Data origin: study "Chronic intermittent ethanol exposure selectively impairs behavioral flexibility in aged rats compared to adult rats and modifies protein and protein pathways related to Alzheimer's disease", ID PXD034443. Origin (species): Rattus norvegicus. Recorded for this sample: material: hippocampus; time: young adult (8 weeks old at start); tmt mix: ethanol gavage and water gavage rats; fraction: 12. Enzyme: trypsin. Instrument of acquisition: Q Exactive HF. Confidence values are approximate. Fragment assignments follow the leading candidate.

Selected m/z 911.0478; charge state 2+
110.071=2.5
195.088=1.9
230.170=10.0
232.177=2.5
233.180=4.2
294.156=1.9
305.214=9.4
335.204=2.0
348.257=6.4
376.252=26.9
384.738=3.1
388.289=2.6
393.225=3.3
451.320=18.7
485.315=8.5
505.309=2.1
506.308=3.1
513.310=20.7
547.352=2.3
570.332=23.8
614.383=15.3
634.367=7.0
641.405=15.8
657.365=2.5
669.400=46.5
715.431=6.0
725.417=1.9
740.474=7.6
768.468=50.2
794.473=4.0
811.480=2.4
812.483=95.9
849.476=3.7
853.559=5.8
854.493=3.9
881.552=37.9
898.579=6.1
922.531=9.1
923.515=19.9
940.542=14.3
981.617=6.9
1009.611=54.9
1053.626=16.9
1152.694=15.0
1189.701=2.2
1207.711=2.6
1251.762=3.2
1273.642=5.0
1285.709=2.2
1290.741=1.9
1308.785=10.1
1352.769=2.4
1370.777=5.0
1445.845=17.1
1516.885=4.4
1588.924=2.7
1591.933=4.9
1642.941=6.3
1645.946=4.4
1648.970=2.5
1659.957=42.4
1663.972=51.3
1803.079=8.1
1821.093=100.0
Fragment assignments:
| m/z | ion |
|---|---|
| 110.071 | imm. H |
| 195.088 | int. HG |
| 294.156 | int. HGV |
| 305.214 | cleaved tag |
| 348.257 | a1 |
| 376.252 | b1 |
| 384.738 | b5(2+) |
| 393.225 | int. HGVV |
| 451.320 | y1 |
| 485.315 | a2 |
| 505.309 | b7(2+) |
| 513.310 | b2 |
| 570.332 | b3 |
| 614.383 | y2 |
| 641.405 | a4 |
| 669.400 | b4 |
| 715.431 | y3 |
| 740.474 | a5 |
| 768.468 | b5 |
| 794.473 | y4-H2O |
| 812.483 | y4 |
| 853.559 | a6 |
| 881.552 | b6 |
| 922.531 | y5-H2O |
| 923.515 | y5-NH3 |
| 940.542 | y5 |
| 981.617 | a7 |
| 1009.611 | b7 |
| 1053.626 | y6 |
| 1152.694 | y7 |
| 1189.701 | b9-H2O |
| 1207.711 | b9 |
| 1251.762 | y8 |
| 1308.785 | y9 |
| 1352.769 | b10-H2O |
| 1370.777 | b10 |
| 1445.845 | y10 |
| 1821.093 | parent |
Interpretation: [+304.2071]-AHGVVIQPTYK[+304.2071]
Assignment confidence: 99%
PTMs: a TMTpro tag on the N-terminus and a TMTpro tag on K11; Precursor error: +0.3 ppm; Backbone bonds with an ion: 10 of 10; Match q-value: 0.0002; Protein match: OX-2 membrane glycoprotein (Cd200, P04218); Residues the ladder does not order: none